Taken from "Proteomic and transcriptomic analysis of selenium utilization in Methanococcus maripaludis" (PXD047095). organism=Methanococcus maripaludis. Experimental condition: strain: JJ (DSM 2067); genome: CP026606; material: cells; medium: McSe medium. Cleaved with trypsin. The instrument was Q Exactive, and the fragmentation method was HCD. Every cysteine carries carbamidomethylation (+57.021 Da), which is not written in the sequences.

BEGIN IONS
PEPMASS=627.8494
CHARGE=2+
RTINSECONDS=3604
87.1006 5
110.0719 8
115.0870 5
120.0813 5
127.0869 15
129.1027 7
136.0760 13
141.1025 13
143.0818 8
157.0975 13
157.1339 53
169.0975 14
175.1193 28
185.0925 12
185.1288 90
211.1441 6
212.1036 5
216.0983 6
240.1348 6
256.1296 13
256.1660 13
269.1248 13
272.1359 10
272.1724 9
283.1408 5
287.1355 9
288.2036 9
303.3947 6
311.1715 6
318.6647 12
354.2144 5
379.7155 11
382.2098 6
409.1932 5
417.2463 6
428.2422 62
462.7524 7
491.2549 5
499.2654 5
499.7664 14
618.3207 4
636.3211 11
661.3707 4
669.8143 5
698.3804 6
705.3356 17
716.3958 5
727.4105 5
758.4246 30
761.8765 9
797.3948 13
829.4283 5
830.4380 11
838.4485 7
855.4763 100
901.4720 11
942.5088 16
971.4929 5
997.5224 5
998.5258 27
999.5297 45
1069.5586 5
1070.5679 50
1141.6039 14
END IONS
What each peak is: int AA-CO at 115.09 | int AA at 143.08 | int SP-CO at 157.10 | a2 at 157.13 | y1 at 175.12 | int SP at 185.09 | b2 at 185.13 | int AGS at 216.10 | b3 at 256.17 | y2-NH3 at 287.14 | y6(2+) at 379.72 | b5-H2O at 382.21 | y3 at 417.25 | y7(2+) at 428.24 | y8-H2O(2+) at 462.75 | y5 at 661.37 | y6 at 758.42 | b9 at 838.45 | y7 at 855.48 | y8 at 942.51 | y9 at 999.53 | y10 at 1070.57 | y11 at 1141.60
Candidate: IAAGSPPMILER
Chance of being right: 99%
Modifications: none; Theoretical neutral mass: 1253.6802 Da; Precursor mass error: +3.2 ppm; Matched intensity: 63%; Backbone bonds with an ion: 9 of 11; Species: Methanococcus maripaludis; Observed mass: 1253.684 Da; Cleavage: one end was not made by the enzyme; Order not shown by the fragments: M8-I9, L10-E11